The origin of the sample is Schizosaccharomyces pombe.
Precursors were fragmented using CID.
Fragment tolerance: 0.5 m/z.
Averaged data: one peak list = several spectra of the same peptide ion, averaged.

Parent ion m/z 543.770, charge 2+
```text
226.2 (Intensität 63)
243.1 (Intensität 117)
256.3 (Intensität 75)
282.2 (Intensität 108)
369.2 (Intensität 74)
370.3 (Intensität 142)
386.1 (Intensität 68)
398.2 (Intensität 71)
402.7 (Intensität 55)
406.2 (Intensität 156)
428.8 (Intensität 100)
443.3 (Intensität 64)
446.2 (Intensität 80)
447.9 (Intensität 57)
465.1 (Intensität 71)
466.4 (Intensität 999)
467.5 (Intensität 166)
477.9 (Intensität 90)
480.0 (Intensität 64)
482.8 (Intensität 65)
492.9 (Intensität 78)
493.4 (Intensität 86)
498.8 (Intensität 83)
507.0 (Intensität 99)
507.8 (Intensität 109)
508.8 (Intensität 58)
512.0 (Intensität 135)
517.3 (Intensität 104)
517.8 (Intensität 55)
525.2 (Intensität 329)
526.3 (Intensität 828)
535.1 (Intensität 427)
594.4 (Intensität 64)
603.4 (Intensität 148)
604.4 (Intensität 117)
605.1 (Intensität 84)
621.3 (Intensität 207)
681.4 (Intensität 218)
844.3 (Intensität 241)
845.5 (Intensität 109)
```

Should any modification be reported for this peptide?
No, there is none to report.

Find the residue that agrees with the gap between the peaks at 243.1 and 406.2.
Gap: 163.1 | Match: tyrosine (Y) | Residue mass: 163.1

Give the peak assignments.
b(2)-NH3 at 226.2 | b(2) at 243.1 | y(3) at 369.2 | b(3) at 406.2 | y(4) at 466.4 | y(4) M+1 at 467.5 | y(8)-H2O++ at 477.9 | p-H2O++ at 535.1 | y(5) at 594.4 | b(5) at 621.3 | y(6) at 681.4

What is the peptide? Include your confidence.
NQYSQPPPR
Conf.: 99%